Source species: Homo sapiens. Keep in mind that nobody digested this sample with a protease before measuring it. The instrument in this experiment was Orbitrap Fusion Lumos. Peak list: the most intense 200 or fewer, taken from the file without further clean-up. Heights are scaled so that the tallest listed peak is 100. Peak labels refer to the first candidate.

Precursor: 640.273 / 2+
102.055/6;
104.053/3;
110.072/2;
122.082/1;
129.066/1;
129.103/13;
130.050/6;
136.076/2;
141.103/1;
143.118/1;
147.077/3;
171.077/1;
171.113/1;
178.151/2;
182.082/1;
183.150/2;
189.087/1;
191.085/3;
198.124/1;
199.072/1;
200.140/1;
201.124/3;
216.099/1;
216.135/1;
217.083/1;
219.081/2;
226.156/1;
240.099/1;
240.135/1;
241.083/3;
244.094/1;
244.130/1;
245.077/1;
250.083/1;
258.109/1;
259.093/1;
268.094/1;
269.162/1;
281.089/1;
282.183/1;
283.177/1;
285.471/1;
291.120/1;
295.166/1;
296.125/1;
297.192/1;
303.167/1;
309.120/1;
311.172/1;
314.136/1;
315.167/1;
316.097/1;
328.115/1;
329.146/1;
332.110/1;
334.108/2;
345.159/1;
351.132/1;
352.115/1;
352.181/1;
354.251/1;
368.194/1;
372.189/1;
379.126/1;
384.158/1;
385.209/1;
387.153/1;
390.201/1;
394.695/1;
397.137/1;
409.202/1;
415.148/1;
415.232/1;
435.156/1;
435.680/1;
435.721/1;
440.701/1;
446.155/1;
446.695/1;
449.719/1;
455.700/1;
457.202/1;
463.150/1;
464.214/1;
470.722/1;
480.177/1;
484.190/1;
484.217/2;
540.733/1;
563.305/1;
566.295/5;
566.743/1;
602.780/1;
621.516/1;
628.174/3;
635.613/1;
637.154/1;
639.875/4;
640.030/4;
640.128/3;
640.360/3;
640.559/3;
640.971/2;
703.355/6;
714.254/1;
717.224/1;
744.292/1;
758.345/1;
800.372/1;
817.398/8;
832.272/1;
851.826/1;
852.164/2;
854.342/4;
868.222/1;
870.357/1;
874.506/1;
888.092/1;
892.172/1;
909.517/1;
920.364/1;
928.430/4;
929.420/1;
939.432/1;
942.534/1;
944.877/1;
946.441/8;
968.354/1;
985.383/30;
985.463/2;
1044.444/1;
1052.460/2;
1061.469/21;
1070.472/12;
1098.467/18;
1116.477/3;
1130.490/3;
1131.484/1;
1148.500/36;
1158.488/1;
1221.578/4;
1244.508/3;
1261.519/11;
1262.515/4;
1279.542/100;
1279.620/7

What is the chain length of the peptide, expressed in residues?
Number of residues: 10.

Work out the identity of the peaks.
182.08  y1
295.17  y2
566.30  y4
703.36  y5
352.18  y5++
817.40  y6
409.20  y6++
946.44  y7
1061.47  y8
1148.50  y9
219.08  b2
334.11  b3
463.15  b4
714.25  b6
870.36  b7
435.68  b7++
985.38  b8
1098.47  b9
800.37  y6-NH3
928.43  y7-H2O
929.42  y7-NH3
1044.44  y8-NH3
1130.49  y9-H2O
316.10  b3-H2O
968.35  b8-NH3
484.19  b8-H2O++
540.73  b9-H2O++
191.09  a2
435.16  a4
1070.47  a9
1279.54  parent
216.10  int. EN-CO
217.08  int. DE-CO
244.09  int. EN
245.08  int. DE
332.11  int. SDE
446.16  int. SDEN
102.06  imm E
104.05  imm M
110.07  imm H
136.08  imm Y
1131.48  y9-H2O isotope

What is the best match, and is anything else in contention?
MSDENHRDIY
How sure: 0.99

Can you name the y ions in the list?
y1, y2, y4, y5, y6, y7, y8 and y9.

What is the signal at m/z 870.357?
Identity of m/z 870.357: b7 - the first 7 residues (MSDENHR), charge 1+.